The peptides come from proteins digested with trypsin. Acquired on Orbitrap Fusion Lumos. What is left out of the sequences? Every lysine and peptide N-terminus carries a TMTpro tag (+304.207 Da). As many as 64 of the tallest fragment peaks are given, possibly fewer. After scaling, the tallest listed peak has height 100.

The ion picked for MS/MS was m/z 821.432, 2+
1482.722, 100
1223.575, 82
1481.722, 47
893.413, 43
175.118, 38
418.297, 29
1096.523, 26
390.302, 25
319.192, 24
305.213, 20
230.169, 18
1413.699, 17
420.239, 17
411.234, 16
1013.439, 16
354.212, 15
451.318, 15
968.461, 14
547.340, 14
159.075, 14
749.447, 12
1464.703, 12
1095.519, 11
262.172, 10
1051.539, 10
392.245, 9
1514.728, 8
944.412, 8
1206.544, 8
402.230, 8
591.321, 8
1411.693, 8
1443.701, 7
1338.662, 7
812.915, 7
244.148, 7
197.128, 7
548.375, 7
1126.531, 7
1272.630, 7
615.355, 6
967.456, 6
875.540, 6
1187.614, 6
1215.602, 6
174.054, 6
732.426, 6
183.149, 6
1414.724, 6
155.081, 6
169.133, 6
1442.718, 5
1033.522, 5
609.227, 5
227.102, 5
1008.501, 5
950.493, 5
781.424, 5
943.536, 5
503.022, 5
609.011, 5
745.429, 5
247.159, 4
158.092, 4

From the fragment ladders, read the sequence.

A neutral mass of 1640.849 Da follows from the precursor at m/z 821.432 with charge 2+.

The y series goes from the C-terminus, and its starting value is water plus a proton (19.018):
y1 175.118: +156.100 = R
y ion 591.321: +416.203 = unidentified residues
y ion 967.456: +376.135 = unidentified residues
y ion 1095.519: +128.063 = Q
Going from the last y ion to the whole peptide (MH+): 546.34 = a gap that fits E + L/I, after taking off the terminal +304.21 (order open)

With a proton (1.007) as the starting point, the b ladder from the N-terminus reads:
b1 418.297: +417.290 = L/I with the terminal +304.21
b2 547.340: +129.043 = E
b4 732.426: +185.086 = a gap that fits A + N, or G + Q (order open)
b ion 950.493: +218.067 = a gap that fits A + M(+15.99), or M + S (order open)
b ion 1051.539: +101.046 = T

Across the two ladders, b 732.426 to the complement of y 967.456: 57.02 = G

The steps fix LEQG[gap 218.067]T[gap 416.203]R, where a mass stands for residues that they leave open. L stands for leucine or isoleucine, which have the same mass.

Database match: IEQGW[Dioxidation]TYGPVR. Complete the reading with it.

W[Dioxidation] accounts for the 218.067 gap (calc. 218.069).
YGPV accounts for the 416.203 gap (calc. 416.206).
Total: 1640.848 Da calculated, 1640.849 Da from the precursor.

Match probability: 0.90
Peak labels:
y1-NH3	158.092
y1	175.118
intact tag	305.213
y3-NH3	354.212
a1	390.302
y4-NH3	411.234
b1	418.297
b2	547.340
y5	591.321
b4	732.426
precursor-NH3^2	812.915
y7-NH3	893.413
b5	950.493
y8	967.456
b6-H2O	1033.522
b6	1051.539
y9	1095.519
y10-H2O	1206.544